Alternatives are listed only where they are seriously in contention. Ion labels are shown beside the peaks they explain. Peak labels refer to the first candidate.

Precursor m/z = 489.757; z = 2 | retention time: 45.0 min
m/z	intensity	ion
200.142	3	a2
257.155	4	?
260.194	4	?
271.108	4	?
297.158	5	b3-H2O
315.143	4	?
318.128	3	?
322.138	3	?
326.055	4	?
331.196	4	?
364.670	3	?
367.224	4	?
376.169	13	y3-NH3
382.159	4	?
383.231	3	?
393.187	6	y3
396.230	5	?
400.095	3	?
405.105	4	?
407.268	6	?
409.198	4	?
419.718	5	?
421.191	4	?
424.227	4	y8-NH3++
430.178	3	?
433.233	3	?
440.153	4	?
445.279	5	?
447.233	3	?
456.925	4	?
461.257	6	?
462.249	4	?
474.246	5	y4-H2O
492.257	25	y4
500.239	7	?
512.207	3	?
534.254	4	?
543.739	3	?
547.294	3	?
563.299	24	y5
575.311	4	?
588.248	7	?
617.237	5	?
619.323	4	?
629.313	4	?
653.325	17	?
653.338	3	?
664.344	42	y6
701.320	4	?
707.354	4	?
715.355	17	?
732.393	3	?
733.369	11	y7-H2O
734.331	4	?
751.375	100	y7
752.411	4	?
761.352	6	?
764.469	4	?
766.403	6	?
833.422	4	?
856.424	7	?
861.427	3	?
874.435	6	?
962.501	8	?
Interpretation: NLSTAVSMR
Confidence: 0.99
Elemental formula: C39H71N13O14S
Calculated mass: 977.4964 Da
Share of listed intensity explained: 49%
Backbone bonds with an ion: 5 of 8
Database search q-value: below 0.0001
Species: Schizosaccharomyces pombe
Observed mass: 977.499 Da
Order not shown by the fragments: N1-L2, S7-R9

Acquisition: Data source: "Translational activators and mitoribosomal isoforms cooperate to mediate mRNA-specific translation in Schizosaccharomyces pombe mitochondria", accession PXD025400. Sampled organism(s): Schizosaccharomyces pombe 927. Recorded for this sample: material: mitochondria; extract: anti-cMyc immunoprecipitate. Proteolysis was carried out with trypsin. Acquired on timsTOF Pro.